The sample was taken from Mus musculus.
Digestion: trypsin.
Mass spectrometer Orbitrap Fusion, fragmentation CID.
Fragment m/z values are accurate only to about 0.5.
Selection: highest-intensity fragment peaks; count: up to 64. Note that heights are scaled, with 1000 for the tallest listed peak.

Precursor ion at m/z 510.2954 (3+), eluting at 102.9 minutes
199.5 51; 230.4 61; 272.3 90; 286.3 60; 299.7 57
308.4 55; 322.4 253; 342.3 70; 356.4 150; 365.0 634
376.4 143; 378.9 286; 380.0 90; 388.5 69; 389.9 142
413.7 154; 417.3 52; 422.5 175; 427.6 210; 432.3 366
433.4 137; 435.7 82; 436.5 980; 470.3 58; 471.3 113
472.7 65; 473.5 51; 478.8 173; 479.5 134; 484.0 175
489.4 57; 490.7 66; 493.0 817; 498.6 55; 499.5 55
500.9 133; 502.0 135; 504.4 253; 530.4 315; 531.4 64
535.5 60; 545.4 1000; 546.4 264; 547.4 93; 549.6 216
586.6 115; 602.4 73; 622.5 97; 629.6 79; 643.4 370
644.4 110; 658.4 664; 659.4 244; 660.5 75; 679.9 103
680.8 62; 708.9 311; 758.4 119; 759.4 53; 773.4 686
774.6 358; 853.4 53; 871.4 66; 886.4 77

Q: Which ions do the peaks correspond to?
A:
* 272.3 = y2 +PR
* 432.3 = y3 +C(cam)
* 545.4 = y4 +I
* 658.4 = y5 +I
* 773.4 = y6 +D
* 886.4 = y7 +L
* 622.5 = y8++ +K(tmt)
* 679.9 = y9++ +D
* 708.9 = y10++ +G
* 286.3 = b3 +IGD
* 643.4 = b4 +K(tmt)
* 322.4 = b4++
* 378.9 = b5++ +L
* 871.4 = b6 +D
* 436.5 = b6++
* 493.0 = b7++ +I
* 549.6 = b8++ +I
* 629.6 = b9++ +C(cam)
* 484.0 = b7-H2O++
* 504.4 = p-H2O+++
* 433.4 = y3 13C
* 546.4 = y4 13C
* 644.4 = b4 13C
* 659.4 = y5 13C

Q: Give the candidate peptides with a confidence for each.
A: IGDK(tmt)LDIIC(cam)PR
P(correct): 99%
Also possible: -

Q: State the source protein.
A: Ephrin-B1 (Efnb1, P52795), residues 56 to 66.

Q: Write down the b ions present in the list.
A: b3, b4, b5, b6, b7, b8 and b9.

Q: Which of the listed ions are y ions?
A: y2, y3, y4, y5, y6, y7, y8, y9 and y10.

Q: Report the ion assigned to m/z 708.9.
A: m/z: 708.9 | Ion: y10++ | Description: the last 10 residues (GDKLDIICPR), charge 2+